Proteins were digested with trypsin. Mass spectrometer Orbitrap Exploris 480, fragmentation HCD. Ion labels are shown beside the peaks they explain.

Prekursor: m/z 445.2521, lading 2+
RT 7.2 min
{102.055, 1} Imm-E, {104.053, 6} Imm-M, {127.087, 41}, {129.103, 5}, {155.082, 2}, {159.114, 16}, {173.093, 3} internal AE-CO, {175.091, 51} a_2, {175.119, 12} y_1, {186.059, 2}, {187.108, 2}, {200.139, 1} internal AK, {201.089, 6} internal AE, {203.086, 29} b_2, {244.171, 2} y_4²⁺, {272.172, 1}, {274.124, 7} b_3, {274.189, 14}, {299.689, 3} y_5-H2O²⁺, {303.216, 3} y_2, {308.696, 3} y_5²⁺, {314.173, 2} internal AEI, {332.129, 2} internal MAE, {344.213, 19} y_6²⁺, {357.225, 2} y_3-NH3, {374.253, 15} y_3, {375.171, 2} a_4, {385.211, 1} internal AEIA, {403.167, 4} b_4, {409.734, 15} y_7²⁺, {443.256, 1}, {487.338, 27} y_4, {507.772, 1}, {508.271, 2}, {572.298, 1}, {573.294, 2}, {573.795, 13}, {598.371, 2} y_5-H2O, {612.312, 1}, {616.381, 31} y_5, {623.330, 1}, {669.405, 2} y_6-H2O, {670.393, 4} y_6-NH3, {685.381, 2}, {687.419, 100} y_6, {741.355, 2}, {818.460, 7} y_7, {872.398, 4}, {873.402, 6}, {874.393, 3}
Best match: AMAEIAKR, probability 99%
Error: +5.1 ppm; Share of listed intensity explained: 75%; Bond coverage: 7 of 7; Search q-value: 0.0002; Observed mass: 888.490 Da